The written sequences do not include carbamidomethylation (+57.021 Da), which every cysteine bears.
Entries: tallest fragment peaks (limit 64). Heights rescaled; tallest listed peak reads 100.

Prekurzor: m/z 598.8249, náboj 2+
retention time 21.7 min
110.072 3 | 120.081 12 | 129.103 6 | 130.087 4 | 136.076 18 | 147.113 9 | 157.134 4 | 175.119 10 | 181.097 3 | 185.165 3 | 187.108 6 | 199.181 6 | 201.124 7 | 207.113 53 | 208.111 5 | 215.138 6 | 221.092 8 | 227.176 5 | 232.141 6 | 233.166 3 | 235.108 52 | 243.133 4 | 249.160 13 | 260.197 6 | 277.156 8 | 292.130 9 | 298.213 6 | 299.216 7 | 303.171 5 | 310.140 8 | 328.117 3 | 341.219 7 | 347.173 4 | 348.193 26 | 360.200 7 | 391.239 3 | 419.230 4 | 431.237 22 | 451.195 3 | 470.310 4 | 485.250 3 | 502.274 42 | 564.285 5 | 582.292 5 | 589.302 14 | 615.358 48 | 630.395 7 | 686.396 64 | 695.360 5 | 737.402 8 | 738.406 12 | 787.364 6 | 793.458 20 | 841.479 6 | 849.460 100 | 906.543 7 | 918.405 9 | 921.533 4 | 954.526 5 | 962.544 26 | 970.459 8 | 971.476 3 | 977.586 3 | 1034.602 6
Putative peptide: SFIYALAAQGR (high, 99%)
PTMs: none; Chemical formula: C55H85N15O15; Explained intensity: 66%; Measured neutral mass: 1195.635 Da
Peak annotations: imm F at 120.081; imm Y at 136.076; y1 at 175.119; a2 at 207.113; y2 at 232.141; b2 at 235.108; IY-CO internal at 249.160; IY internal at 277.156; b3 at 348.193; y3 at 360.200; YALA internal at 419.230; y4 at 431.237; y5-NH3 at 485.250; y5 at 502.274; b5-H2O at 564.285; b5 at 582.292; y6 at 615.358; y7 at 686.396; y8 at 849.460; y9 at 962.544

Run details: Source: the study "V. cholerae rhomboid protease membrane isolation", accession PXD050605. The sample analysed here came from Vibrio cholerae O1 biovar El Tor str. N16961. Enzymatic digestion was performed using trypsin. MS used: Orbitrap Fusion Lumos.